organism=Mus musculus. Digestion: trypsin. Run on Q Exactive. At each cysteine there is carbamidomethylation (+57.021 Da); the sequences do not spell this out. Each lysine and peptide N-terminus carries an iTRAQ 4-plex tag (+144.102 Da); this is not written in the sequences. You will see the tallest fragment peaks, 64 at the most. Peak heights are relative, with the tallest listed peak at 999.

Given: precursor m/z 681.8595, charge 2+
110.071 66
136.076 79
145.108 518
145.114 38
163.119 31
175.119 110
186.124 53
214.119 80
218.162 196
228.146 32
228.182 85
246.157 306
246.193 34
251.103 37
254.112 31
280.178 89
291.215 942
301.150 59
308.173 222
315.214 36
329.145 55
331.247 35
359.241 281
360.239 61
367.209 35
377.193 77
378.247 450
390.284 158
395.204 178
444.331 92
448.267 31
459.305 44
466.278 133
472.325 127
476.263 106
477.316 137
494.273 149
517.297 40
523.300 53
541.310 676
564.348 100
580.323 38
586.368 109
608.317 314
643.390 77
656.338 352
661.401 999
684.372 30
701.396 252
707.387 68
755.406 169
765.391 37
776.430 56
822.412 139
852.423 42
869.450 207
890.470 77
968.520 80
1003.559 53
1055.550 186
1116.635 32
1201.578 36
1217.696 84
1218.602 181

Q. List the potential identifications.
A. YSVNVDYSK (prob. 0.99)

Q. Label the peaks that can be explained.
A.
immonium Y 136.076
whole tag 145.108
int VN-CO 186.124
int VN 214.119
int YS 251.103
a1 280.178
y1 291.215
int SVN 301.150
b1 308.173
int NVD 329.145
y2-H2O 360.239
a2 367.209
b2-H2O 377.193
y2 378.247
b2 395.204
a3 466.278
b3-H2O 476.263
b3 494.273
y3-H2O 523.300
y3 541.310
a4 580.323
b4 608.317
y4 656.338
b5 707.387
y5 755.406
b6 822.412
y6-NH3 852.423
y6 869.450
y7 968.520
y8 1055.550

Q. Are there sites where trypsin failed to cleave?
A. No missed sites.